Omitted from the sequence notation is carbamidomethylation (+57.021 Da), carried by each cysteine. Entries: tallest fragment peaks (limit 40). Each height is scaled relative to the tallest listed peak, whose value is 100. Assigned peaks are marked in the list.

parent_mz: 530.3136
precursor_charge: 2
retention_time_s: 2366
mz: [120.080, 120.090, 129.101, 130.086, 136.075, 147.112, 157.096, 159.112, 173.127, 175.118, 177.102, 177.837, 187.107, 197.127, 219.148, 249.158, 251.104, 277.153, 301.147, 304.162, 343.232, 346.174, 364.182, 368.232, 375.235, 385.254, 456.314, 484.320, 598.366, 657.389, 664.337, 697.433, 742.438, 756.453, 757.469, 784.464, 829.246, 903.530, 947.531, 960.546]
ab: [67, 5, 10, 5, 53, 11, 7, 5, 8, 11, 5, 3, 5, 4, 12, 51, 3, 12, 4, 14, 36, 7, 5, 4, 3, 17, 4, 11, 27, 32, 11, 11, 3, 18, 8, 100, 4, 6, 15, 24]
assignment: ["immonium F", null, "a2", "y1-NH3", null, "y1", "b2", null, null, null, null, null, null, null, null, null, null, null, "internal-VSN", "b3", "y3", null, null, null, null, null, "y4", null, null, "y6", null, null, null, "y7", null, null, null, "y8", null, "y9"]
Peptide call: VGFVSNIPVK
Certainty: very strong, 99%
Alternative assignments: -
Mods: none
Elemental formula: C50H82N12O13
Precursor error: +0.2 ppm
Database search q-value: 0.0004
Precursor neutral mass: 1058.613 Da
Residues whose order the peaks leave open: S5-N6, P8-V9

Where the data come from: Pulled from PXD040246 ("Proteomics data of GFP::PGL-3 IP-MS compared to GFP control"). Origin (species): Caenorhabditis elegans. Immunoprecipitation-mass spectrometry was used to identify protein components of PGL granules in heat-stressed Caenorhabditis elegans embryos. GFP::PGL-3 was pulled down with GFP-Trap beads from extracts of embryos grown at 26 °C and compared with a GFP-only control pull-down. Conditions of this sample: material: embryos; treatment: heat stress (26 °C); extract: GFP-Trap immunoprecipitation. Cleavage enzyme: trypsin. How were the spectra acquired? On Orbitrap Exploris 480, using HCD.